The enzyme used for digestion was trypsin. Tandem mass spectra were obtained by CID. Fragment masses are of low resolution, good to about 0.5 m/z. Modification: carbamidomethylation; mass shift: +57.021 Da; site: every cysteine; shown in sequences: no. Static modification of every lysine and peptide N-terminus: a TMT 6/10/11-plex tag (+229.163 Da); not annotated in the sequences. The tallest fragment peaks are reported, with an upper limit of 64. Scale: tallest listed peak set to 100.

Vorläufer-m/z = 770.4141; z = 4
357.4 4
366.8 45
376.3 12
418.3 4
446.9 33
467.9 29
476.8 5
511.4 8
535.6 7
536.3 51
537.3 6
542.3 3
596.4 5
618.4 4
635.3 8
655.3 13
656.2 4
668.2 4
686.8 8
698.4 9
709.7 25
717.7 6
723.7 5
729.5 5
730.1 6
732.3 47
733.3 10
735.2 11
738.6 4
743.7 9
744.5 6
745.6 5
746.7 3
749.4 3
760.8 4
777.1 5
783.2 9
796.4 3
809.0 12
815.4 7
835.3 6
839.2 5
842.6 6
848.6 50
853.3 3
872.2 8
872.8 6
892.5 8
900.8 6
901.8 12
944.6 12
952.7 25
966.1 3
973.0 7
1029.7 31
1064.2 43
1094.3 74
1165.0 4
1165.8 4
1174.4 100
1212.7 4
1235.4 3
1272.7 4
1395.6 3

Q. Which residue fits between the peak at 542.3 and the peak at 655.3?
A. With a residue mass of 113.1, leucine or isoleucine (L/I) matches the gap of 113.0.

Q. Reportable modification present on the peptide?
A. No, none.

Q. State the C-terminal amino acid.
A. Residue: lysine (K).

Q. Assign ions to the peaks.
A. b20^2 1174.4, b19^2 1094.3, y2 536.3, y4 732.3, y4^2 366.8, y17^2 1064.2, y5^2 446.9, b18^2 1029.7, b7 952.7, y17^3 709.7, b4 655.3, b16^2 944.6, y20^3 809.0, y1 376.3, y4 M+1 733.3, y3 635.3, y6^2 511.4, y5 892.5, b17^2 973.0, y2 M+1 537.3, y8^2 596.4, y3-NH3 618.4, b4 M+1 656.2, y20^2 1212.7, y15^2 966.1, b3 542.3

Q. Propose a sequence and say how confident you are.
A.
#1 IQALPTVPVTEEHVGSGLECPVCK (confidence 0.99)

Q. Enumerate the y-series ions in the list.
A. y1, y2, y3, y4, y5, y6, y8, y15, y17 and y20.

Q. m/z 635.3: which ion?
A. That's y3 at m/z 635.3, in other words the last 3 residues (VCK), charge 1+.

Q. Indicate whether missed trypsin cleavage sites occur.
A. Count: 0.

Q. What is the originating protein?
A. E3 ubiquitin-protein ligase RNF126 (Rnf126, Q91YL2), residues 212 to 235.